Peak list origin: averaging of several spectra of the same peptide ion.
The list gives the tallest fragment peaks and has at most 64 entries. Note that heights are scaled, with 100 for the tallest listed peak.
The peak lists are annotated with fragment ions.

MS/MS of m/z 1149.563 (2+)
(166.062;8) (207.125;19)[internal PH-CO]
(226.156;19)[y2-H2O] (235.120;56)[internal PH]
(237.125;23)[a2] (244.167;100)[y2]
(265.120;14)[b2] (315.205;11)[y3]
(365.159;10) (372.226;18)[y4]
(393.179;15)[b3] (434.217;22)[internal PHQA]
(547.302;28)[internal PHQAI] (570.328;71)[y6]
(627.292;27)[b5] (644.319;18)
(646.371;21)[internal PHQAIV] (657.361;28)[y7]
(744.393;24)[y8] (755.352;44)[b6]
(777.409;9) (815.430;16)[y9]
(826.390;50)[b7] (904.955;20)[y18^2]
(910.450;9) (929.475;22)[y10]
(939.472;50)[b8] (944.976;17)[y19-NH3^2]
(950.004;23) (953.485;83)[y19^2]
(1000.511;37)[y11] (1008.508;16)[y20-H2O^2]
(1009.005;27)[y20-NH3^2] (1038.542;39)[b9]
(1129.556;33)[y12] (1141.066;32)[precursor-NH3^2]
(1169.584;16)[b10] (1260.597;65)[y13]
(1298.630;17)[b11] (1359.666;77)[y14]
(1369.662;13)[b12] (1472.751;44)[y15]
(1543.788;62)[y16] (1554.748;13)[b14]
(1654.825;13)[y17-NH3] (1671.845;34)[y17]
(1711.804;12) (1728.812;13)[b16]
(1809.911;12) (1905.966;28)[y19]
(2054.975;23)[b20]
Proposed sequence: TYQPHQAIVMEANASSPTGAPK
Probability correct: 99%
Elemental formula: C99H156N28O33S
Monoisotopic mass: 2297.1110 Da
Share of listed intensity explained: 93%

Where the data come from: The sample was sourced from Escherichia coli. These are HCD spectra.